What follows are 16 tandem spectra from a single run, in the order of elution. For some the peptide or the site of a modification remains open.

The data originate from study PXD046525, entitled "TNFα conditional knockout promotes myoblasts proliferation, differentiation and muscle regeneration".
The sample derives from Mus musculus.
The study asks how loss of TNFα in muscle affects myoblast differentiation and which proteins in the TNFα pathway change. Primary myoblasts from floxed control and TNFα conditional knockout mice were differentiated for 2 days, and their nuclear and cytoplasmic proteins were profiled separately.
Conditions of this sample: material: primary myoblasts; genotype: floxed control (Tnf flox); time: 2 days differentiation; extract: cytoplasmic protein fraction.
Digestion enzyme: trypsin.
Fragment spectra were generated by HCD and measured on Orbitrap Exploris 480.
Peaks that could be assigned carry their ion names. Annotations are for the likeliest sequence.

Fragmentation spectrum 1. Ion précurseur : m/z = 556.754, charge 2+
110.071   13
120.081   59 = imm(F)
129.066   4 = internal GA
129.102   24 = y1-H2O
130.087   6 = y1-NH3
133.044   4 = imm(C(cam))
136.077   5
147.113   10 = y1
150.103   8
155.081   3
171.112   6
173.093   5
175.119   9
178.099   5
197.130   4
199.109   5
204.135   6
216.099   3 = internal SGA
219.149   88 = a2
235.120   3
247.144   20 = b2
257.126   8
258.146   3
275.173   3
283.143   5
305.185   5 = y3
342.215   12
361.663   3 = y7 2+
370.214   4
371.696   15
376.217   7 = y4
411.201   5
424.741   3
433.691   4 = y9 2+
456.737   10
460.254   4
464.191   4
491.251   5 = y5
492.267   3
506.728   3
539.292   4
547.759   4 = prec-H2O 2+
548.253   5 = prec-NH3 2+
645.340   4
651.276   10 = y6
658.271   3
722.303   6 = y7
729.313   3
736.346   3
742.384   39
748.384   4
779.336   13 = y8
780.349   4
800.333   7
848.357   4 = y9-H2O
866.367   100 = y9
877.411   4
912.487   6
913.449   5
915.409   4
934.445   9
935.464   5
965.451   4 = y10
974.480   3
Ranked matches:
#1 FVSGAC(+57.02)DASAK (prob. 99%)
Molecular formula: C46H73N13O17S
Calculated monoisotopic mass: 1111.4968 Da
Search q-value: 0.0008
Measured neutral mass: 1111.493 Da

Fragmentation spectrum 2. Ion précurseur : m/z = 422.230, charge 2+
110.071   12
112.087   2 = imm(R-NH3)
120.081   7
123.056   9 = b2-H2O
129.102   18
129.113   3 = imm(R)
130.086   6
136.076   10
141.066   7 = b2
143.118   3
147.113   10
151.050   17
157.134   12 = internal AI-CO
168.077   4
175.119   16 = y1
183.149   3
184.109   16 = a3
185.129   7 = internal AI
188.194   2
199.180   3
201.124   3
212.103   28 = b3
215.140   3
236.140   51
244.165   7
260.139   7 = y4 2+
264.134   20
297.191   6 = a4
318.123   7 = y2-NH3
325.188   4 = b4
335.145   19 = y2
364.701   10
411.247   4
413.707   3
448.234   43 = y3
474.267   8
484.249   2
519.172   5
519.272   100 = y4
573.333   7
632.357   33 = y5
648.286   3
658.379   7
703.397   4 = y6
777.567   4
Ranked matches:
#1 GT(-18.01)AIAIC(+57.02)R (prob. 90%)
Molecular formula: C35H62N12O10S
Calculated monoisotopic mass: 842.4433 Da
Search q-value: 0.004
Measured neutral mass: 842.445 Da

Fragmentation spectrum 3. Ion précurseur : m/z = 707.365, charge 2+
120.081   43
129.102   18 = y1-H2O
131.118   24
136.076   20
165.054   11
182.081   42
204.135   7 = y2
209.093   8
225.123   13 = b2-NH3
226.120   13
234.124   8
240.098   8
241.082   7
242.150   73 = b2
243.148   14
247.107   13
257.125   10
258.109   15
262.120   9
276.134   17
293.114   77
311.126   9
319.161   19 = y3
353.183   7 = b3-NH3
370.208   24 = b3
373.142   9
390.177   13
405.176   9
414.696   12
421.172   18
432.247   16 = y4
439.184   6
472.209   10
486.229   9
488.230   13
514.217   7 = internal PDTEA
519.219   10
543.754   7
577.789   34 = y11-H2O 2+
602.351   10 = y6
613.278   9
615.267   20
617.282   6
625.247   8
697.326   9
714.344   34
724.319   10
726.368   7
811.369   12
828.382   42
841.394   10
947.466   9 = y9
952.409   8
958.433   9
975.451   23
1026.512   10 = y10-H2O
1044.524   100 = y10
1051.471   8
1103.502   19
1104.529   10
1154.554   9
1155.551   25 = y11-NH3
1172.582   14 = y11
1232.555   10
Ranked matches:
#1 LQQPDTEAVLN(+0.98)GK (prob. 99%)
Molecular formula: C60H100N16O23
Calculated monoisotopic mass: 1412.7147 Da
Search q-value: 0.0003
Measured neutral mass: 1412.715 Da

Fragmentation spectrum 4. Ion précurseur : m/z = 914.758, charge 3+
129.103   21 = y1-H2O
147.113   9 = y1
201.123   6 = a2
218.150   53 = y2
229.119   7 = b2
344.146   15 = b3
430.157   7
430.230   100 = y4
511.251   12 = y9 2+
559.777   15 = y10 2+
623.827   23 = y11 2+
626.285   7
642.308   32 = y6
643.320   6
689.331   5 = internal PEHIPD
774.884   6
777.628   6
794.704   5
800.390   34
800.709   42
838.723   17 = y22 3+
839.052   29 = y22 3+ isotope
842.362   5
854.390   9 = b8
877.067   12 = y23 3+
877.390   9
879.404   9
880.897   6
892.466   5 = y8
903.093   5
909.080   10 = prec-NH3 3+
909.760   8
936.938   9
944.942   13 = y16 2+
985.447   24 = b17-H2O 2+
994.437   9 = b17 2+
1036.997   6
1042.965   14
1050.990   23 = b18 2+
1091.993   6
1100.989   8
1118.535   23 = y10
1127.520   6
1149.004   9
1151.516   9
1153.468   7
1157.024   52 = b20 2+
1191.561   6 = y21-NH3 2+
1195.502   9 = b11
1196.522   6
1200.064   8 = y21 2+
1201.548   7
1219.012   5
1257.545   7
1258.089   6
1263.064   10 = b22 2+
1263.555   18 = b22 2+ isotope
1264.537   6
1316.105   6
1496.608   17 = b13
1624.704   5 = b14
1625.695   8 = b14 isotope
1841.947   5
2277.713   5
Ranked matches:
#1 IDDPT(-18.01)DSKPEDWDKPEHIPDPDAK (prob. 40%)
#2 IDDPTD(-18.01)SKPEDWDKPEHIPDPDAK (prob. 25%)
#3 IDDPTDS(-18.01)KPEDWDKPEHIPDPDAK (prob. 20%)
Localization is not certain.
Measured neutral mass: 2741.252 Da

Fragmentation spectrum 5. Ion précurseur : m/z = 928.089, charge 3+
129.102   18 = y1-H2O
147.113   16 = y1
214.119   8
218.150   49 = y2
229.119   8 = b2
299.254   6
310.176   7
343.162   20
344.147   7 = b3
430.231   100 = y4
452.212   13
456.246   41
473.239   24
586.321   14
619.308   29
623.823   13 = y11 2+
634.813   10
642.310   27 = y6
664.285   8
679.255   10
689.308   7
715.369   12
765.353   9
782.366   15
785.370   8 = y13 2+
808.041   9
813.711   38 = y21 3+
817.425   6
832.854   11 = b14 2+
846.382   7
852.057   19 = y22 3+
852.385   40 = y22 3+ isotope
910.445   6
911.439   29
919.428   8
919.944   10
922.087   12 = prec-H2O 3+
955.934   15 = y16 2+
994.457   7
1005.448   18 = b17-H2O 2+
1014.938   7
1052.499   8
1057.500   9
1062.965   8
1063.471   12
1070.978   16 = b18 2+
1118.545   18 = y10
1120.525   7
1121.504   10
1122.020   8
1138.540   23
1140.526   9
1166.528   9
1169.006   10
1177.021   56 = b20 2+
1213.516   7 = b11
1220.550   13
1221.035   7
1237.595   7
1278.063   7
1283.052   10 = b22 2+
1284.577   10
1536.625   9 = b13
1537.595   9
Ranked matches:
#1 IDDPTDSKPEDWDKPEHIPDPDAK plus a sodium ion in place of a proton (+21.982 Da), site not determined (prob. 40%)
Measured neutral mass: 2781.245 Da

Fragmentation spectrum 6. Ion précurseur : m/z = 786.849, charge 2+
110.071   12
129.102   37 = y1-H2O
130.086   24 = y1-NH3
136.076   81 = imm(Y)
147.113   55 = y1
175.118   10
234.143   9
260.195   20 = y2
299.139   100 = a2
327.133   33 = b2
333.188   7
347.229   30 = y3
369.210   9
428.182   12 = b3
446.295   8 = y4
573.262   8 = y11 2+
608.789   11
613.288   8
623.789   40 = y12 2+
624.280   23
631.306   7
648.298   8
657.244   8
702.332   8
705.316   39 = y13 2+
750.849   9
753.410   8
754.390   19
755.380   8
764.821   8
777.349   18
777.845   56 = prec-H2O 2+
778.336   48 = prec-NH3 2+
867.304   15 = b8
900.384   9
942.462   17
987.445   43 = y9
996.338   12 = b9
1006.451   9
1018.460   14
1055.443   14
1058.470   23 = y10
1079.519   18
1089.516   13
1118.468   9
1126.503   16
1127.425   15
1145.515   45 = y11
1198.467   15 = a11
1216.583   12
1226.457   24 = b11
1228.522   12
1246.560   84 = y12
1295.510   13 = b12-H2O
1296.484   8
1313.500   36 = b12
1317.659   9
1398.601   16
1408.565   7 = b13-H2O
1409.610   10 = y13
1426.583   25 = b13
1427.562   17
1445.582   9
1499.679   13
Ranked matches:
#1 YYTSASGDEMVSLK and a sodium ion in place of a proton (+21.982 Da), position not fixed by the fragments (prob. 90%)
Measured neutral mass: 1571.683 Da

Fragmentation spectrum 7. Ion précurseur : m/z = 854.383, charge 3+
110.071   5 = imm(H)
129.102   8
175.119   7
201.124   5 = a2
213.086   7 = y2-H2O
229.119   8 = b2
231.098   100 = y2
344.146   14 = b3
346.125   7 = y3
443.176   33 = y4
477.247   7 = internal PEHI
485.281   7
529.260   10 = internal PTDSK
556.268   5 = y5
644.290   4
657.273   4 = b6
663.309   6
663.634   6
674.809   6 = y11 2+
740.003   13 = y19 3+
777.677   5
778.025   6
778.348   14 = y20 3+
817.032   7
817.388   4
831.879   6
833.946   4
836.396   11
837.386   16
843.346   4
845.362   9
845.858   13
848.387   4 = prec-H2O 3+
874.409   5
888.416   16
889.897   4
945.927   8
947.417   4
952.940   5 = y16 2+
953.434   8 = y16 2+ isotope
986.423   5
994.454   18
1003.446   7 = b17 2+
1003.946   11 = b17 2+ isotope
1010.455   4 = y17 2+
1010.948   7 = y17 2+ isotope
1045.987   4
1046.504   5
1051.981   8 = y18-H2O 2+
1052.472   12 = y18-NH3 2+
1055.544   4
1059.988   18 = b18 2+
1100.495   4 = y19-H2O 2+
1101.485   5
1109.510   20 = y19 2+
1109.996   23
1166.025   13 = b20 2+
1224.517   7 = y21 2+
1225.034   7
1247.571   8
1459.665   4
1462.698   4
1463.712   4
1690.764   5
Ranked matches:
#1 IDDPTDSKPEDWDKPEHIPDPD (prob. 99%)
Molecular formula: C111H161N27O43
Calculated monoisotopic mass: 2560.1242 Da
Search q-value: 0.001
Measured neutral mass: 2560.127 Da

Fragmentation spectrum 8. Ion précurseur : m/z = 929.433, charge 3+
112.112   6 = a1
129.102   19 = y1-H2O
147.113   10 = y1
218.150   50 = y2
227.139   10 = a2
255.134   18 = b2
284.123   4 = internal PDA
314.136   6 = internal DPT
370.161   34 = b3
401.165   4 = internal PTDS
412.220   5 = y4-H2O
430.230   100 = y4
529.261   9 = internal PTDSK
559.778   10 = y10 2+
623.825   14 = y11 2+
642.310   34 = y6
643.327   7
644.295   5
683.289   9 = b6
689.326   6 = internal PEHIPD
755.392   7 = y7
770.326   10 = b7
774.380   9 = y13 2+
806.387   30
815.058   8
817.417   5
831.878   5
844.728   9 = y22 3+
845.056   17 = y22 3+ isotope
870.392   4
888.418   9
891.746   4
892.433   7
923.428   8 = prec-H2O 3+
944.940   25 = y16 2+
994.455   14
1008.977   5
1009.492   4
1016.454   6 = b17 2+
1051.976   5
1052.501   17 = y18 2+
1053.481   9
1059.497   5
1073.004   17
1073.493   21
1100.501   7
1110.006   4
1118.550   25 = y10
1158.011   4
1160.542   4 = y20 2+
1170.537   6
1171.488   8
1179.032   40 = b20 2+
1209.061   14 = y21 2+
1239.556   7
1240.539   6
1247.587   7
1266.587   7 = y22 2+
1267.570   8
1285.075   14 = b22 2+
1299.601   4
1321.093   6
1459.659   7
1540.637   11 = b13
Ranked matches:
#1 (+26.02)-IDDPTDSKPEDWDKPEHIPDPDAK (prob. 50%)
Measured neutral mass: 2785.277 Da

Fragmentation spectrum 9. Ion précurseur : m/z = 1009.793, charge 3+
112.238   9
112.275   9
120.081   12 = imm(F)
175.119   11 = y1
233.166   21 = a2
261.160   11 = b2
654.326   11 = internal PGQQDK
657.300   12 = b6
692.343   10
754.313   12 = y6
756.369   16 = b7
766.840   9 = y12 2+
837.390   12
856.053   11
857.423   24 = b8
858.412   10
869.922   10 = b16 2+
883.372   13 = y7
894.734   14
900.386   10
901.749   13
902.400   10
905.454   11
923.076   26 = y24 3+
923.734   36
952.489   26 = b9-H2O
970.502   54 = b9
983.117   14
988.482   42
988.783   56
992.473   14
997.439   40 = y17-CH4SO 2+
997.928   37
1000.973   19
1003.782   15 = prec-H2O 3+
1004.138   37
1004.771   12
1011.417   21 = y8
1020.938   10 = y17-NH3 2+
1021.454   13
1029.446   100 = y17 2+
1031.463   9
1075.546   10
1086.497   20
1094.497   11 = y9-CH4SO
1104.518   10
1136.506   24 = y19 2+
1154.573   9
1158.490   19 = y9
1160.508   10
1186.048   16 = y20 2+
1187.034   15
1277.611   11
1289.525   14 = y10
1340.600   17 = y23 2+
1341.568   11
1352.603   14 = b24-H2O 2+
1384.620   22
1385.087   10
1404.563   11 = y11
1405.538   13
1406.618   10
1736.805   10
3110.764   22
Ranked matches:
#1 FLSN(+0.98)GHVTIPGQQDKDMFQETM(+15.99)EAMR (prob. 55%)
#2 FLSN(+0.98)GHVTIPGQQDKDMFQETMEAM(+15.99)R (prob. 40%)
Localization is not certain.
Measured neutral mass: 3026.357 Da

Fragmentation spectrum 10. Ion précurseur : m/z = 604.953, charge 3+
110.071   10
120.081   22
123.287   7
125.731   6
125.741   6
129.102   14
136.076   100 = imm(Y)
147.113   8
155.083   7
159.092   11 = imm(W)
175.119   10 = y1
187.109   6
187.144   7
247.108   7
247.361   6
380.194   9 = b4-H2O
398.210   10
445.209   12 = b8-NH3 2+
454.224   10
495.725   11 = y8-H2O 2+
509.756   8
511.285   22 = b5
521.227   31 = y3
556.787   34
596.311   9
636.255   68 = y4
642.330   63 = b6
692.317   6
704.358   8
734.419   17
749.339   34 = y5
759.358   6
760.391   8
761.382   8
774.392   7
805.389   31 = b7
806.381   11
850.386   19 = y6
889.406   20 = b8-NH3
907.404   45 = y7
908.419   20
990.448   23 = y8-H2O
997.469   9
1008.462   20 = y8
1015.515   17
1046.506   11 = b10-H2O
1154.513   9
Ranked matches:
#1 (+26.02)-KGADIMYTGTLDC(+57.02)WR (prob. 35%)
Measured neutral mass: 1811.837 Da

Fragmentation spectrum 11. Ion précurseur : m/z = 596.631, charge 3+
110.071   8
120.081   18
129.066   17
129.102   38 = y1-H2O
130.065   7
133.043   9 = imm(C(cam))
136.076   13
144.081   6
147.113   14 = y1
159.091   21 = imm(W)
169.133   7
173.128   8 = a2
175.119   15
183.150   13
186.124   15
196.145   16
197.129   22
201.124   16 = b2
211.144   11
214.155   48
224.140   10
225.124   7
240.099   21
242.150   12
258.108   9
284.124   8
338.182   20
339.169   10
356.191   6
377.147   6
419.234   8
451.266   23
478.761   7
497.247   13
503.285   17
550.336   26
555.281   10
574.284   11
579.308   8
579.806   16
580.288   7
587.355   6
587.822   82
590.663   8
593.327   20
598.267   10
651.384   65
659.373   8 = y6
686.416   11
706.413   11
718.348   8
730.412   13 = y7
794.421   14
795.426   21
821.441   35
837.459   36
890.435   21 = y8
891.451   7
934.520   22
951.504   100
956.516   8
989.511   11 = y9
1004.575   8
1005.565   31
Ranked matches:
#1 ISPDAWQVC(+57.02)AEALAQK at M+1 (prob. 75%)
#2 ISPDAWQ(+0.98)VC(+57.02)AEALAQK (prob. 5%)
A deamidated peptide is hard to tell from a heavier isotope of the unmodified one.
Measured neutral mass: 1786.871 Da (M+1 peak)

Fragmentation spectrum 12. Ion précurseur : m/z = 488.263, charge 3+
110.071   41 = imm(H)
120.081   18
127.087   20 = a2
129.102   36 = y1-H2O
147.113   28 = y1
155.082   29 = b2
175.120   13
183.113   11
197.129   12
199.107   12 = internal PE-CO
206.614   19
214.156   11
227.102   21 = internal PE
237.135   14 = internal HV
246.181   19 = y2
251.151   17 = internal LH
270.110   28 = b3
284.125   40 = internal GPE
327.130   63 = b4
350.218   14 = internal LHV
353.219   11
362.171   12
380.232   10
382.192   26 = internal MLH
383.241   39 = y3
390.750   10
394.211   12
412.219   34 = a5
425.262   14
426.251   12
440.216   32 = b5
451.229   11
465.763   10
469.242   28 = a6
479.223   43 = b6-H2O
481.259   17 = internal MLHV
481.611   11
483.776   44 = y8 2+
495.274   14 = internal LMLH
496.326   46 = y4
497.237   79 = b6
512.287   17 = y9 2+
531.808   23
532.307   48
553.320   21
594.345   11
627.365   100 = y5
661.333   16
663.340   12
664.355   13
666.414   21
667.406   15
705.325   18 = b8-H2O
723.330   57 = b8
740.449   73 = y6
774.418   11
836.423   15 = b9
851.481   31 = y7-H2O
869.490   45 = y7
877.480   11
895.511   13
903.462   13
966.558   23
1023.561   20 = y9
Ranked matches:
#1 PGDGIGPELMLHVK (prob. 99%)
Molecular formula: C65H107N17O19S
Calculated monoisotopic mass: 1461.7650 Da
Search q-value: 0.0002
Measured neutral mass: 1461.767 Da

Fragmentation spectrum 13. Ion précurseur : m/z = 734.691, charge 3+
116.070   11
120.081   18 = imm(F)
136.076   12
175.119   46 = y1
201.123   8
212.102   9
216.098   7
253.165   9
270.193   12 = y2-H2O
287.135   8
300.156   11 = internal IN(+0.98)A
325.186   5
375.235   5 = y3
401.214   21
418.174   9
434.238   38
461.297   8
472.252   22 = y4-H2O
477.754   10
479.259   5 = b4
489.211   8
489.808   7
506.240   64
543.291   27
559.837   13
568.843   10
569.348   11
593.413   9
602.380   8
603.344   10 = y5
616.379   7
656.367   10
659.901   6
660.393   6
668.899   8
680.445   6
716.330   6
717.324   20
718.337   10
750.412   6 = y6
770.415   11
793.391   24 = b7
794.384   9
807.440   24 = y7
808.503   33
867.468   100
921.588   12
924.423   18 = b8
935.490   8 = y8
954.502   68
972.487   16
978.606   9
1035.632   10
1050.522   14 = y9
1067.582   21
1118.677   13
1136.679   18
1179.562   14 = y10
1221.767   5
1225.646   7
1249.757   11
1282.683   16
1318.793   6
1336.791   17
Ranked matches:
#1 LHDIN(+0.98)AQMVEDQGFLDSLR (prob. 85%)
#2 LHDINAQ(+0.98)MVEDQGFLDSLR (prob. 10%)
Localization is not certain.
Molecular formula: C94H148N26O33S
Calculated monoisotopic mass: 2201.0423 Da
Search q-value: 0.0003
Measured neutral mass: 2201.051 Da

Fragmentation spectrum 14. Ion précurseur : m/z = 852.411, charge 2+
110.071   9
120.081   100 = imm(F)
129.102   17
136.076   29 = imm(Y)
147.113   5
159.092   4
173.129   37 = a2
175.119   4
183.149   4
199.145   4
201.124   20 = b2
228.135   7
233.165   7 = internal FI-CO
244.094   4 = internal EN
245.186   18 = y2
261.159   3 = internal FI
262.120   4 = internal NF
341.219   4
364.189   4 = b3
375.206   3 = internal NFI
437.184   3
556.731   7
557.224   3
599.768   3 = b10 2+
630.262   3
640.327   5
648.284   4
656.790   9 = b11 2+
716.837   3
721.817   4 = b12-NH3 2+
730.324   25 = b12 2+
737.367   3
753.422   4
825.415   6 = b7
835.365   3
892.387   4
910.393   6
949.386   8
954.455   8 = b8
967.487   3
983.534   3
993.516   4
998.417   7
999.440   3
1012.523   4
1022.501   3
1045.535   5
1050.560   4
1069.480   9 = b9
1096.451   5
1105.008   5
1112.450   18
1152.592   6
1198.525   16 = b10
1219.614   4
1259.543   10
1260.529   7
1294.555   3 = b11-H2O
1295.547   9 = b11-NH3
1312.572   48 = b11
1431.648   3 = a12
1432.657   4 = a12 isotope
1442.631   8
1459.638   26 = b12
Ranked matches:
#1 SIYGEKFEDENFIL (prob. 99%)
Molecular formula: C79H114N16O26
Calculated monoisotopic mass: 1702.8090 Da
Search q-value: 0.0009
Measured neutral mass: 1702.807 Da

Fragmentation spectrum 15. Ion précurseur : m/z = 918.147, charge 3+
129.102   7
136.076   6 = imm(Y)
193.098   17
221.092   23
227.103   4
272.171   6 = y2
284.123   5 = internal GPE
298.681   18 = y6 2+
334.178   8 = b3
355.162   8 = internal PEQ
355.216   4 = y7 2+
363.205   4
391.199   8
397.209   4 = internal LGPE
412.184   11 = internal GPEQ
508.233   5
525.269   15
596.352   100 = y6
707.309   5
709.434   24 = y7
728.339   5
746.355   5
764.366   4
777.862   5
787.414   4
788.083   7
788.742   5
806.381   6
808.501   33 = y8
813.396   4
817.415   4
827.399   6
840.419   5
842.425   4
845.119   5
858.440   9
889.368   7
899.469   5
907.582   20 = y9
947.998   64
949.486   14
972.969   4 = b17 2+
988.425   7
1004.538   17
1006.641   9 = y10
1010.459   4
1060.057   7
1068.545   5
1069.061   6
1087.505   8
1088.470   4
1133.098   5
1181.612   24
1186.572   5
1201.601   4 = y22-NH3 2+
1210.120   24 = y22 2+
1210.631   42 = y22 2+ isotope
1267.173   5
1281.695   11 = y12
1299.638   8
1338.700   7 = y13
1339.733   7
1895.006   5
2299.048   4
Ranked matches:
#1 YLGPEQLPDC(+57.02)LKGC(+57.02)DVVVIPAGVPR (prob. 90%)
Molecular formula: C122H198N32O36S2
Calculated monoisotopic mass: 2751.4088 Da
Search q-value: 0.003
Measured neutral mass: 2751.419 Da

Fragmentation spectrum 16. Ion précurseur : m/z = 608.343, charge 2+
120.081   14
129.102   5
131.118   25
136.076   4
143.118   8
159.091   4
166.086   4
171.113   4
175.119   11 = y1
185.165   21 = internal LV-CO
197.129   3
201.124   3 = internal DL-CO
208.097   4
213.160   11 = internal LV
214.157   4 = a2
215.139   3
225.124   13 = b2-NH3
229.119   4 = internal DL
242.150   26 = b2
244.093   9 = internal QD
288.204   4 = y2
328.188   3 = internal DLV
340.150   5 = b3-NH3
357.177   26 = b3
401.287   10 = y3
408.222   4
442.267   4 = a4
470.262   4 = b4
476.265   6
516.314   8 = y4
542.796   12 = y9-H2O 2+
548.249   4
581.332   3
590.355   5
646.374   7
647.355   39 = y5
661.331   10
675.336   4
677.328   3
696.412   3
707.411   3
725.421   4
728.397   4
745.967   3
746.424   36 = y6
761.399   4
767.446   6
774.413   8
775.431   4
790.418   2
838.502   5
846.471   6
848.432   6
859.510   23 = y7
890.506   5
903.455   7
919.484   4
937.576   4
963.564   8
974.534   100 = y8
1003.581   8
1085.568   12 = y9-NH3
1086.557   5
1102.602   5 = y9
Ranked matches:
#1 LQDLVMDILR (prob. 99%)
Molecular formula: C53H94N14O16S
Calculated monoisotopic mass: 1214.6693 Da
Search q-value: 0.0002
Measured neutral mass: 1214.671 Da